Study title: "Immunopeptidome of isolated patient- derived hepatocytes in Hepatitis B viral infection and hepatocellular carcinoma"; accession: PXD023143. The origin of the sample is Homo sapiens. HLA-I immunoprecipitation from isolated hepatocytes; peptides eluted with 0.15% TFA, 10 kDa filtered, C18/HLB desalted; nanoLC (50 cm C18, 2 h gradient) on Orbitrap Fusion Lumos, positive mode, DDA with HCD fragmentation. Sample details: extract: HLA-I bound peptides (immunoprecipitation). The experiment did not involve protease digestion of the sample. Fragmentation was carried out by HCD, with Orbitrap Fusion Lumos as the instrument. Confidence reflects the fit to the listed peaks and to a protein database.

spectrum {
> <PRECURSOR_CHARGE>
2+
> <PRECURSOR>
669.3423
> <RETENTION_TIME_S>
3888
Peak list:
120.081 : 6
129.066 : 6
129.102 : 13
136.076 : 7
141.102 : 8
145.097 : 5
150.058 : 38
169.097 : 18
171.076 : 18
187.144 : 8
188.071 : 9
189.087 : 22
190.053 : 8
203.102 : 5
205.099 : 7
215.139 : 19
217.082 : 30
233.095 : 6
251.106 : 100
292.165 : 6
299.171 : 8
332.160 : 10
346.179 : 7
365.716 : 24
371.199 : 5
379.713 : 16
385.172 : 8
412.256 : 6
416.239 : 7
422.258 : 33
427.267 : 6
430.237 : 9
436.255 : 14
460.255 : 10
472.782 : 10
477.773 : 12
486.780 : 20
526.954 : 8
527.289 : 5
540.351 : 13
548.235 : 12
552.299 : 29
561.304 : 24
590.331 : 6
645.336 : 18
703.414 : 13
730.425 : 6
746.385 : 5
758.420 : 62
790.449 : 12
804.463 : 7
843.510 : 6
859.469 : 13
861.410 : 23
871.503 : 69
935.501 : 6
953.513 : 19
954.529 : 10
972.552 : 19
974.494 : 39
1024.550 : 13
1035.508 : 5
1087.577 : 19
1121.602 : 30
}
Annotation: y(1) at 150.058, y(2) at 251.106, y(7) at 790.449, y(8) at 953.513, y(9) at 1024.550, y(10) at 1121.602, y(10)(2+) at 561.304, b(2) at 217.082, b(4) at 385.172, b(5) at 548.235, b(8) at 861.410, b(9) at 974.494, b(10) at 1087.577, y(2)-H2O at 233.095, y(3)-H2O at 346.179, y(8)-H2O at 935.501, y(10)-H2O(2+) at 552.299, a(2) at 189.087, internal PA-CO at 141.102, internal PA at 169.097, internal LT-CO at 187.144, internal LT at 215.139, internal YK at 292.165, internal GQI at 299.171, internal PAY at 332.160, internal GQIL at 412.256, internal KGQI at 427.267, internal PAYK at 460.255, internal PAYKGQ at 645.336, imm. Y at 136.076
Proposed peptides: {"TDPAYKGQILTM": 0.99}
Mods: none
Theoretical neutral mass: 1336.6697 Da
Error: +0.3 ppm
Intensity explained: 54%
Species: Homo sapiens
Precursor neutral mass: 1336.670 Da
Order not shown by the fragments: T1-D2, K6-Q8